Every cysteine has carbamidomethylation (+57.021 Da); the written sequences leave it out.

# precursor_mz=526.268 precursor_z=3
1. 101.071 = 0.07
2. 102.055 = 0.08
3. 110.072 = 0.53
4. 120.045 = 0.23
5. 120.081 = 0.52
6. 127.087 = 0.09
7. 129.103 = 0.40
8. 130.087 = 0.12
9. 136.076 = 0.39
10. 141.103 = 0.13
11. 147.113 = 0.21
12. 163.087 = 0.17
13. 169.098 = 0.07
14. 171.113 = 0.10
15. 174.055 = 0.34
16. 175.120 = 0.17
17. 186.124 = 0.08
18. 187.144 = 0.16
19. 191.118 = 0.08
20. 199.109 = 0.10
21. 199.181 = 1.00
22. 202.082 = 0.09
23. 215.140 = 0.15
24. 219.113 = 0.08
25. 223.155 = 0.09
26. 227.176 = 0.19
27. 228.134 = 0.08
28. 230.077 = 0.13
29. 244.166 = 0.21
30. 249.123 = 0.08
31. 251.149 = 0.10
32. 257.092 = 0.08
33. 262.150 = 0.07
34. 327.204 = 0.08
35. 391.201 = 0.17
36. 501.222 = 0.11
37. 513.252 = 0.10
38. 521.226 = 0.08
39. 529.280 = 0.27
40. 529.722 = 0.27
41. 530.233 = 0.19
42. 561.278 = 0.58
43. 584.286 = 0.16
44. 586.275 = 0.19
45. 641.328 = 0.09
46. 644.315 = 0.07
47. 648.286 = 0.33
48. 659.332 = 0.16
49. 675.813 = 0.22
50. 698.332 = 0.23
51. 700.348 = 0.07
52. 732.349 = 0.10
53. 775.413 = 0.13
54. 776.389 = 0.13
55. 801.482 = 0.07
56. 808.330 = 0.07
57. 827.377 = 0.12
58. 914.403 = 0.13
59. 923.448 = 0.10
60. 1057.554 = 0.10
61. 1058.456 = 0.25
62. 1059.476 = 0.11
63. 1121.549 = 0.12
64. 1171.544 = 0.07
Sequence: LINDPTFKPCPM[Oxidation]K
Assignment confidence: firm
Mods: oxidation on M12
Chemical formula: C70H113N17O20S2
Monoisotopic mass: 1575.7789 Da
Share of listed intensity explained: 41%
Protein match: Presequence protease, mitochondrial (PITRM1, A0A8V0XRX1)
Protein's organism: Gallus gallus
Order not fixed by the main ion series: N3-D4, P5-T6, F7-K8, P9-C10, P11-M12
Marked peaks: imm(F) 120.081, y1-H2O 129.103, y1-NH3 130.087, y1 147.113, a2 199.181, b2 227.176, y3-CH4SO 327.204, y3 391.201, y9-CH4SO(2+) 529.280, y9(2+) 561.278, y5-CH4SO 584.286, y5 648.286, y11(2+) 675.813, y12(2+) 732.349, y7 923.448, y9-CH4SO 1057.554, y9 1121.549

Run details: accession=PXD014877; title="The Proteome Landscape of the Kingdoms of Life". Sample conditions: organism: Gallus gallus; fraction: high-pH fraction 7. Proteins were digested with trypsin. Mass spectrometer Q Exactive, fragmentation HCD.